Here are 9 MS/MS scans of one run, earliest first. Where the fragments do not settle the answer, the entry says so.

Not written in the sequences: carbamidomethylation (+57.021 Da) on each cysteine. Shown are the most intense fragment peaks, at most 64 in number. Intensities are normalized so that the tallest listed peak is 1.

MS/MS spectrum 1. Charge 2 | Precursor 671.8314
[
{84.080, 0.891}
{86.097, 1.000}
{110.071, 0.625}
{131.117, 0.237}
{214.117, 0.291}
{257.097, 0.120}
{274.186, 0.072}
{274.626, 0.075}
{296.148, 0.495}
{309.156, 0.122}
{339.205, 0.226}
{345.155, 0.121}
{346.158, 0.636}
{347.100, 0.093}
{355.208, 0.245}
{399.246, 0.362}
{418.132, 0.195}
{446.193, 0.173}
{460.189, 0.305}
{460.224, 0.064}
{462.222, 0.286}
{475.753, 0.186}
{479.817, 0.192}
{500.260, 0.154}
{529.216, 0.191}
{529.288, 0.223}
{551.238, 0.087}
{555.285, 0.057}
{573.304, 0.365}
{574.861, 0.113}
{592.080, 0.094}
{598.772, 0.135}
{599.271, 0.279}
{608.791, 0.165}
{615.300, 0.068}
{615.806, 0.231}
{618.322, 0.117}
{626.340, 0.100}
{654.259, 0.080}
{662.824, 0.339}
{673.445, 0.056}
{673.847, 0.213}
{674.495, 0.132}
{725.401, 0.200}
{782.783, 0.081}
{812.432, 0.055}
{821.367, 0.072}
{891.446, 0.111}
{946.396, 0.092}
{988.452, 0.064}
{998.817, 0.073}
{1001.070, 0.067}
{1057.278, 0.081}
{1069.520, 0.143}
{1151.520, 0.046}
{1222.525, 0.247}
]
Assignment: LCADASVRN(+0.98)AHK
Certainty: confident, 98%
Formula: C54H91N19O19S
Precursor error: +1.7 ppm
Bonds covered: 9 of 11
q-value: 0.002
Peak annotations:
m/z 84.080: imm K-NH3
m/z 86.097: imm L/I
m/z 110.071: imm H
m/z 345.155: b(3)
m/z 347.100: int CAD
m/z 355.208: y(3)
m/z 460.189: b(4)
m/z 598.772: b(11)(2+)
m/z 615.300: y(11)(2+)
m/z 626.340: y(5)
m/z 662.824: precursor-H2O(2+)
m/z 725.401: y(6)
m/z 812.432: y(7)
m/z 988.452: b(9)
m/z 1069.520: y(10)

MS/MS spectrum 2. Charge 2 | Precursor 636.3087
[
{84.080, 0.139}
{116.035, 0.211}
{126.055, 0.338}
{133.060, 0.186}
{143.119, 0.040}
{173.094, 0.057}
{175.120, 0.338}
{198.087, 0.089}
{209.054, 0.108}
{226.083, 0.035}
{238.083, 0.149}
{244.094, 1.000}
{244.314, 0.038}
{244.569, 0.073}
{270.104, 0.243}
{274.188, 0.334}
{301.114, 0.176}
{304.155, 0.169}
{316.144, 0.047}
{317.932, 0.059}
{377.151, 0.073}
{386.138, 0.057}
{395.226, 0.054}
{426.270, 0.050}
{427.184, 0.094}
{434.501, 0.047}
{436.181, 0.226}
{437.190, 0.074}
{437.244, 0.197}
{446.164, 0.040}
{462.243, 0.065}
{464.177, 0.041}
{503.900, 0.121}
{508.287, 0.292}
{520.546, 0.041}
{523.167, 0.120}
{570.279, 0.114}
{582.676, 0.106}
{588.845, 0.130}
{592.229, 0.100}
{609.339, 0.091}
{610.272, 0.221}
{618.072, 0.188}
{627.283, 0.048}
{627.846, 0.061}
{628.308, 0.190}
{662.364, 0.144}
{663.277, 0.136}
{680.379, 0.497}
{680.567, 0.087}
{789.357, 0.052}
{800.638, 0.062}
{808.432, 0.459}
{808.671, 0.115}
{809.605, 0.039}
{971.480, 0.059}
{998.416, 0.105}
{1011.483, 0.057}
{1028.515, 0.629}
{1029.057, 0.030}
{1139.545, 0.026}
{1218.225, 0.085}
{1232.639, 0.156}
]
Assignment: N(+0.98)QGYQATAYVR
Certainty: probable, 90%
Lower-ranked matches: NQ(+0.98)GYQATAYVR - unlikely, 10%
Formula: C55H82N16O19
Precursor error: +6.8 ppm
Bonds covered: 9 of 10
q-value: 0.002
Peak annotations for the first candidate:
m/z 175.120: y(1)
m/z 226.083: b(2)-H2O
m/z 244.094: b(2)
m/z 274.188: y(2)
m/z 301.114: b(3)
m/z 436.181: a(4)
m/z 437.244: y(3)
m/z 446.164: b(4)-H2O
m/z 464.177: b(4)
m/z 508.287: y(4)
m/z 570.279: y(10)-NH3(2+)
m/z 592.229: b(5)
m/z 609.339: y(5)
m/z 662.364: y(6)-H2O
m/z 663.277: b(6)
m/z 680.379: y(6)
m/z 808.432: y(7)
m/z 971.480: y(8)
m/z 998.416: b(9)
m/z 1011.483: y(9)-NH3
m/z 1028.515: y(9)
m/z 1139.545: y(10)-NH3

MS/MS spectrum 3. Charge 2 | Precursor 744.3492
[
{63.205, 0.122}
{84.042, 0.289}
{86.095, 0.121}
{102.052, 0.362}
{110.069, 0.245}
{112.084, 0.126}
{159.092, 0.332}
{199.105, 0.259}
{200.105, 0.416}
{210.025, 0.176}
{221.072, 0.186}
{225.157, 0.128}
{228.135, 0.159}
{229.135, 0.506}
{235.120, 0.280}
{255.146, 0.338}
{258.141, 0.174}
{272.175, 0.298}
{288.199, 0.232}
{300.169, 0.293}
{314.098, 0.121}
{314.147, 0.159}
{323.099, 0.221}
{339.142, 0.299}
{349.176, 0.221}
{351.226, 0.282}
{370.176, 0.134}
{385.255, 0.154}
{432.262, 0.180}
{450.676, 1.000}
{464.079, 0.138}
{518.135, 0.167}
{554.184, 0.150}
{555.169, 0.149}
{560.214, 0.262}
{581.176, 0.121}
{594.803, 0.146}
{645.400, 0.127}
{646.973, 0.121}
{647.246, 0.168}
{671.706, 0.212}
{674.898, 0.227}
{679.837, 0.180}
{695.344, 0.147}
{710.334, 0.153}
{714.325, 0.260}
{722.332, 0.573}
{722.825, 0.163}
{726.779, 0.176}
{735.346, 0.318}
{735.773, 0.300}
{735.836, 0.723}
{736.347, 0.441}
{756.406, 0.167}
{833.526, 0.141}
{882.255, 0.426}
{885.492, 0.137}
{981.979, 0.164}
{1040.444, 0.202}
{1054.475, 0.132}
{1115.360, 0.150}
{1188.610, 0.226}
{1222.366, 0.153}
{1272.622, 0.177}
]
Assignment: unknown

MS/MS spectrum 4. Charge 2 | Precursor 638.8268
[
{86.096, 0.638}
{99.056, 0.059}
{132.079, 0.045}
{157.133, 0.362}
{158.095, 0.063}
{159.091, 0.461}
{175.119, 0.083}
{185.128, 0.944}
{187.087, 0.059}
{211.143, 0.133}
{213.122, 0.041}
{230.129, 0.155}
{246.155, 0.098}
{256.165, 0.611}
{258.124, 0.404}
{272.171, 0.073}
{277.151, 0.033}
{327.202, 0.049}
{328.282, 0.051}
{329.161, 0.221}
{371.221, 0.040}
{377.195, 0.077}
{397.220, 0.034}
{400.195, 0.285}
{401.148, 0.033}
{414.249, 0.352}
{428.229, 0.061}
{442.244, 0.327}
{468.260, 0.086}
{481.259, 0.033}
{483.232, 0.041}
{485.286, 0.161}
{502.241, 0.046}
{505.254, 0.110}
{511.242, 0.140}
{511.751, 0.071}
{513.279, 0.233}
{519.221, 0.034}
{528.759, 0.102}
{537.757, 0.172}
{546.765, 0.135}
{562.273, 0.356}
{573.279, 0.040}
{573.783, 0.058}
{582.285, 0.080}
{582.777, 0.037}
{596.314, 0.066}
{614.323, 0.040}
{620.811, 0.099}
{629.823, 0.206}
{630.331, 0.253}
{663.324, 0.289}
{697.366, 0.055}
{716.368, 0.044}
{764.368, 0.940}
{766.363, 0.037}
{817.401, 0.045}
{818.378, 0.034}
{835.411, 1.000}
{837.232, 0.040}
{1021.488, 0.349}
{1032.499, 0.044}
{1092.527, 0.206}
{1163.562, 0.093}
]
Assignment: IAAWATTGQMAR
Certainty: likely, 75%
Peak annotations:
m/z 86.096: imm L/I
m/z 157.133: a(2)
m/z 158.095: y(1)-NH3
m/z 159.091: imm W
m/z 175.119: y(1)
m/z 185.128: b(2)
m/z 230.129: int AW-CO
m/z 246.155: y(2)
m/z 256.165: b(3)
m/z 258.124: int AW
m/z 329.161: int AAW
m/z 377.195: y(3)
m/z 400.195: int AAWA
m/z 414.249: a(4)
m/z 442.244: b(4)
m/z 485.286: a(5)
m/z 502.241: y(9)-H2O(2+)
m/z 505.254: y(4)
m/z 511.242: y(9)(2+)
m/z 513.279: b(5)
m/z 537.757: y(10)-H2O(2+)
m/z 546.765: y(10)(2+)
m/z 562.273: y(5)
m/z 573.279: y(11)-H2O(2+)
m/z 582.285: y(11)(2+)
m/z 596.314: b(6)-H2O
m/z 614.323: b(6)
m/z 629.823: precursor-H2O(2+)
m/z 663.324: y(6)
m/z 697.366: b(7)-H2O
m/z 764.368: y(7)
m/z 817.401: y(8)-H2O
m/z 818.378: y(8)-NH3
m/z 835.411: y(8)
m/z 1021.488: y(9)
m/z 1092.527: y(10)
m/z 1163.562: y(11)

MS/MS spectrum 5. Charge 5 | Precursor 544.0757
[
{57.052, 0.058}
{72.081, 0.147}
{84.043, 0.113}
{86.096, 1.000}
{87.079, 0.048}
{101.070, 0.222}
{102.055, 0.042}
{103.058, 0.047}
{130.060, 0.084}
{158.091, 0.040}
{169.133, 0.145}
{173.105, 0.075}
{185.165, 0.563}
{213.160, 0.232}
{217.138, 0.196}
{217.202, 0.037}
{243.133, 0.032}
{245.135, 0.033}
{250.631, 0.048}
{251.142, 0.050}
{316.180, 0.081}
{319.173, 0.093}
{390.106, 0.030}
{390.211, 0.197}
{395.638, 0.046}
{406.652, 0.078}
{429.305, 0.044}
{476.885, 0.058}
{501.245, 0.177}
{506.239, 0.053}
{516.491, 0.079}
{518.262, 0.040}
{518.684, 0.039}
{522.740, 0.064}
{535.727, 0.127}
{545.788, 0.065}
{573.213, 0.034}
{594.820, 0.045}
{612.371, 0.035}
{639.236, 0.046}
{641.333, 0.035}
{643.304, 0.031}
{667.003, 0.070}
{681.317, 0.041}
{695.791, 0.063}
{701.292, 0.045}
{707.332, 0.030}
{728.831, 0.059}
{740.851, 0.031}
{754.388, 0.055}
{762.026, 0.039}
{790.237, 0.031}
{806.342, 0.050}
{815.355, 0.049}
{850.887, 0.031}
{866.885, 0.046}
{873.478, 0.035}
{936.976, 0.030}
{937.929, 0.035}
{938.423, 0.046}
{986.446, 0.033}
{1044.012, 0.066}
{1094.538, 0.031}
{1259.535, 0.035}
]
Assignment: IVLM(+15.99)PVHTDADIDKIQLEIQAGSR with a calcium ion in place of two protons (+37.947 Da); the site is not settled
Certainty: unlikely, 35%
Peak annotations:
m/z 72.081: imm V
m/z 84.043: imm E-H2O
m/z 86.096: imm L/I
m/z 101.070: imm Q
m/z 102.055: imm E
m/z 158.091: y(1)-NH3
m/z 185.165: a(2)
m/z 213.160: b(2)
m/z 243.133: int LE
m/z 250.631: y(5)-H2O(2+)
m/z 316.180: y(6)(2+)
m/z 319.173: y(3)
m/z 390.211: y(4)
m/z 501.245: y(5)-NH3
m/z 518.262: y(5)
m/z 728.831: b(13)-H2O(2+)
m/z 873.478: y(8)

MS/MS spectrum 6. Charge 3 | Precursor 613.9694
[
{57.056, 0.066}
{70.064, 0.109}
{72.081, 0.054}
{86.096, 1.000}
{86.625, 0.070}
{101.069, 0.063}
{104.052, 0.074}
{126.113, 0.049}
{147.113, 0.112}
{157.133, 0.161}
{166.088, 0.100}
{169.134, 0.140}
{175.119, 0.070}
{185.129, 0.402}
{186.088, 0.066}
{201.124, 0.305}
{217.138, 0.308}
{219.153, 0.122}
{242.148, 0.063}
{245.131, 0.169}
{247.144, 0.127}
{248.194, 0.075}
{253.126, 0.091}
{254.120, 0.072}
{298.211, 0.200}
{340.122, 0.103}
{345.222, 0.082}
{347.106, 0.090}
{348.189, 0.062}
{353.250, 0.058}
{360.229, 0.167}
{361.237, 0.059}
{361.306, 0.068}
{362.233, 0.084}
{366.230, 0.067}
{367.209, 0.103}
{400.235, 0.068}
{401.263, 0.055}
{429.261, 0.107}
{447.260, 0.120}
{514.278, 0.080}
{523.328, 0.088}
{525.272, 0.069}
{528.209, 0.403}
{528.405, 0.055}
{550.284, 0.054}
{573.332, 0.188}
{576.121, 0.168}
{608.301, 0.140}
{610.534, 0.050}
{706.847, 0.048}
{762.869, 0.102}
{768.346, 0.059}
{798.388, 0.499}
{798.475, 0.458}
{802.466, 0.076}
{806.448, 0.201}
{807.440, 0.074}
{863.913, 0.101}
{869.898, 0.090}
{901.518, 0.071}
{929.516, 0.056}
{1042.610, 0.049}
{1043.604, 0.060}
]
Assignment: LMANSAGSVADLVEVGIR plus a calcium ion in place of two protons (+37.947 Da), site not determined
Certainty: possible, 40%
Peak annotations:
m/z 72.081: imm V
m/z 86.096: imm L/I
m/z 104.052: imm M
m/z 175.119: y(1)
m/z 217.138: a(2)
m/z 245.131: b(2)
m/z 345.222: y(3)
m/z 573.332: y(5)
m/z 608.301: precursor-NH3(3+)
m/z 762.869: y(15)(2+)
m/z 798.388: y(16)(2+)
m/z 863.913: y(17)(2+)

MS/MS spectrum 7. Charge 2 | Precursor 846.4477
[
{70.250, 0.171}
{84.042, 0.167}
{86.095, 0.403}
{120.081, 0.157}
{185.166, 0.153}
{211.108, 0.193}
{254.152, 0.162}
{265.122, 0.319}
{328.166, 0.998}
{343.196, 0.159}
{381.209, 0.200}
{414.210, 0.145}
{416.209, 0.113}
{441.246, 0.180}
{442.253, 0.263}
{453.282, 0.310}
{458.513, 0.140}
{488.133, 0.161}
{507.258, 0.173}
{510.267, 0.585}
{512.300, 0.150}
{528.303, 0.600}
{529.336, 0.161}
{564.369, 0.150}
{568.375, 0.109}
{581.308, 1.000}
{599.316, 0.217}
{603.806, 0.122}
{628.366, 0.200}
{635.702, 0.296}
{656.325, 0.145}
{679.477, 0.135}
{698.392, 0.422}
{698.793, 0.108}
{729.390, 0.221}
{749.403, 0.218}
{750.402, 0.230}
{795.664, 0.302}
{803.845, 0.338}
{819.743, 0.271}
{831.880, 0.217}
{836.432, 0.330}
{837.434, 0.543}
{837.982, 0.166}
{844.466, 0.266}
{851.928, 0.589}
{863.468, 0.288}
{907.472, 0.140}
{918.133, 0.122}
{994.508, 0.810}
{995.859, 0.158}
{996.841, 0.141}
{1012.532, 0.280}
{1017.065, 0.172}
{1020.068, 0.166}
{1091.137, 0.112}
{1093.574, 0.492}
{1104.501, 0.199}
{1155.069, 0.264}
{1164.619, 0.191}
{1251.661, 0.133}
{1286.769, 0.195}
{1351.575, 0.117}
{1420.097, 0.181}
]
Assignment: (+27.99)-WLLSAVSASGTTETLK
Certainty: probable, 90%
Formula: C75H122N18O26
Precursor error: +1.8 ppm
Bonds covered: 8 of 15
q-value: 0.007
Peak annotations:
m/z 86.095: imm L/I
m/z 328.166: b(2)
m/z 441.246: b(3)
m/z 510.267: b(4)-H2O
m/z 581.308: b(5)-H2O
m/z 599.316: b(5)
m/z 698.392: b(6)
m/z 749.403: y(7)
m/z 836.432: y(8)
m/z 837.434: precursor-H2O(2+)
m/z 907.472: y(9)
m/z 994.508: y(10)
m/z 1093.574: y(11)
m/z 1164.619: y(12)
m/z 1251.661: y(13)

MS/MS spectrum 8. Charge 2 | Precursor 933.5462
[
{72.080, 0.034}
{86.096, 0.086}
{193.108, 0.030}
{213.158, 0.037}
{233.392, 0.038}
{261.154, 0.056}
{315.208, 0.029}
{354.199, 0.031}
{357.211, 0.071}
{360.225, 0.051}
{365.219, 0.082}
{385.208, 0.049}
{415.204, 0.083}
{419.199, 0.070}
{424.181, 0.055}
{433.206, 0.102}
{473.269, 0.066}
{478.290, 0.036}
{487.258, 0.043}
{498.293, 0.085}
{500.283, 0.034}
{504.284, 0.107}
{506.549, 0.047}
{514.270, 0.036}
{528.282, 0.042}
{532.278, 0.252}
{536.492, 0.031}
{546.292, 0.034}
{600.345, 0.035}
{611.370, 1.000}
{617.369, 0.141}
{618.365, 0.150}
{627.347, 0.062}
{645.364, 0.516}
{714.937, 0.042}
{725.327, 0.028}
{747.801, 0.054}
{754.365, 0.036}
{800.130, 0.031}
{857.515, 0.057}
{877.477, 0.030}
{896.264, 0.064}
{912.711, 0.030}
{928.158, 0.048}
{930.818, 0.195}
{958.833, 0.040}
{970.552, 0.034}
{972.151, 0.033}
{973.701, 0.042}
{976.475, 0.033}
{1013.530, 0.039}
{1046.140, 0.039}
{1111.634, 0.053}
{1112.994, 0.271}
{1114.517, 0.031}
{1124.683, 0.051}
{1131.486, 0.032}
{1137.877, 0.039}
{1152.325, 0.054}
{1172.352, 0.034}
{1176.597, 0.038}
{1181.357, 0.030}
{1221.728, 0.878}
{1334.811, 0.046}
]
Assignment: FLGDVIPPGITIVAQAVR
Certainty: probable, 90%
Formula: C87H144N22O23
Precursor error: +0.2 ppm
Bonds covered: 5 of 17
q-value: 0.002
Peak annotations:
m/z 72.080: imm V
m/z 86.096: imm L/I
m/z 213.158: int VI
m/z 365.219: int IPPG
m/z 385.208: int LGDV
m/z 415.204: b(4)-H2O
m/z 433.206: b(4)
m/z 504.284: a(5)
m/z 514.270: b(5)-H2O
m/z 532.278: b(5)
m/z 611.370: y(12)(2+)
m/z 617.369: a(6)
m/z 627.347: b(6)-H2O
m/z 645.364: b(6)
m/z 857.515: y(8)
m/z 1124.683: y(11)
m/z 1221.728: y(12)
m/z 1334.811: y(13)

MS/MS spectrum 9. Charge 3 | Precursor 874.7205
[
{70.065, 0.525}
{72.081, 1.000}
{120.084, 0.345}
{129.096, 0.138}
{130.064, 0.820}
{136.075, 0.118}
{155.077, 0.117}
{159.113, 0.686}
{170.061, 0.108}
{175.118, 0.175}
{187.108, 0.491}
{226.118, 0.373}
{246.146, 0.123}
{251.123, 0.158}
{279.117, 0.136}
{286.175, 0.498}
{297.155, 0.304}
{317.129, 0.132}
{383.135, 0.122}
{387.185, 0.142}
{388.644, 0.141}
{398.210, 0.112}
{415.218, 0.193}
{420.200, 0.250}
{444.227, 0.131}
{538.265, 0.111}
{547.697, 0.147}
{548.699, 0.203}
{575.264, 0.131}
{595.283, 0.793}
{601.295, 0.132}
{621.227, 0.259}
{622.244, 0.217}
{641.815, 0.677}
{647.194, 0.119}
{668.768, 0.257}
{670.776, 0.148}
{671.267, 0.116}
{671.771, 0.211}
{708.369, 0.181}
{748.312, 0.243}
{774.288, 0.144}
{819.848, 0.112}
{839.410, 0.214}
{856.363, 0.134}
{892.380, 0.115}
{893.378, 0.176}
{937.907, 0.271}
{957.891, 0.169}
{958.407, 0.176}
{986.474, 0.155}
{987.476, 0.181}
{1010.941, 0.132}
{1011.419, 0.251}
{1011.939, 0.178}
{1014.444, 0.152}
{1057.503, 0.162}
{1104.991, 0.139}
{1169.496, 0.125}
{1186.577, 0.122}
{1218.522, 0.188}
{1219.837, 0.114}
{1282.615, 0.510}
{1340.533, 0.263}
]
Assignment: SVVEW(+15.99)FYEFVPGAAFMLGFSER with a calcium ion in place of two protons (+37.947 Da); the site is not settled
Certainty: possible, 40%
Peak annotations:
m/z 70.065: imm P
m/z 72.081: imm V
m/z 136.075: imm Y
m/z 159.113: a(2)
m/z 175.118: y(1)
m/z 187.108: b(2)
m/z 226.118: int PGA
m/z 251.123: int FM-CO
m/z 279.117: int FM
m/z 286.175: b(3)
m/z 297.155: int PGAA
m/z 415.218: b(4)
m/z 420.200: y(7)(2+)
m/z 444.227: int PGAAF
m/z 538.265: y(4)
m/z 575.264: int PGAAFM
m/z 595.283: y(5)
m/z 641.815: y(12)(2+)
m/z 708.369: y(6)
m/z 839.410: y(7)
m/z 986.474: y(8)
m/z 987.476: y(8) isotope
m/z 1057.503: y(9)
m/z 1218.522: y(20)(2+)
m/z 1282.615: y(12)
m/z 1340.533: b(10)

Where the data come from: Digested with trypsin. Fragmentation was carried out by CID.